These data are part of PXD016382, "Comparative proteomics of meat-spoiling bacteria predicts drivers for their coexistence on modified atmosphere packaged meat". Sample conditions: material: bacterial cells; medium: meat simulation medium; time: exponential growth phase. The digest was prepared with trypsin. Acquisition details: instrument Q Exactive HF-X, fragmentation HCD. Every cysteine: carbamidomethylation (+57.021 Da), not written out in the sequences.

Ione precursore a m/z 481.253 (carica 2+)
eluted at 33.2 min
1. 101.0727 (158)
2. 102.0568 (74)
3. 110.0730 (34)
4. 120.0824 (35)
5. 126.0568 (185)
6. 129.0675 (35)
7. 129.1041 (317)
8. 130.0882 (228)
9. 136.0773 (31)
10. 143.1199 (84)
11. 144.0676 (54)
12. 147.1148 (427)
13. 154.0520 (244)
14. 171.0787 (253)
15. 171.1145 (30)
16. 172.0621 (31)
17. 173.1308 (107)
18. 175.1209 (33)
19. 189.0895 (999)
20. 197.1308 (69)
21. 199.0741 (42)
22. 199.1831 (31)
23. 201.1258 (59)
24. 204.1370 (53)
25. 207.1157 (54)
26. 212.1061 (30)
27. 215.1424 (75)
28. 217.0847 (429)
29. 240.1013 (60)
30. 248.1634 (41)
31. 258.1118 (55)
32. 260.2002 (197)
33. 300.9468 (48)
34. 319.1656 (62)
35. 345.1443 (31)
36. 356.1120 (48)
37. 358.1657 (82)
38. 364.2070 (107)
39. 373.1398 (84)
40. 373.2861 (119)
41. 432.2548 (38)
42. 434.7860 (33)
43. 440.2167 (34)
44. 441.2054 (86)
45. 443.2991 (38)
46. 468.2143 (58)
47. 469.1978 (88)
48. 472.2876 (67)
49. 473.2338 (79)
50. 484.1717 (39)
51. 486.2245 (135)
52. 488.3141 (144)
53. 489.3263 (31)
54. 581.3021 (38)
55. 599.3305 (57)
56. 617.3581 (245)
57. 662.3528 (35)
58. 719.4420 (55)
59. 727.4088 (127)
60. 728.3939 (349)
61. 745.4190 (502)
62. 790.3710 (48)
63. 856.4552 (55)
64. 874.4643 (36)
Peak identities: 101.0727 imm. Q, 102.0568 imm. E, 129.1041 y1-H2O, 130.0882 y1-NH3, 147.1148 y1, 189.0895 a2, 199.0741 b2-H2O, 217.0847 b2, 258.1118 int Q[Deamidated]Q, 260.2002 y2, 345.1443 b3, 358.1657 int EDL, 364.2070 y6-H2O++, 373.1398 int QED, 373.2861 y3, 486.2245 int QEDL, 488.3141 y4, 617.3581 y5, 727.4088 y6-H2O, 728.3939 y6-NH3, 745.4190 y6, 856.4552 y7-H2O, 874.4643 y7
Candidate sequences:
  SQ[Deamidated]QEDLIK (confidence 98%)
PTMs: deamidation on Q2
Calculated monoisotopic mass: 960.4764 Da
Matched intensity: 65%
Protein match: Glycine--tRNA ligase beta subunit (glyS, A0AAW9K0B3)
Protein's organism: Carnobacterium maltaromaticum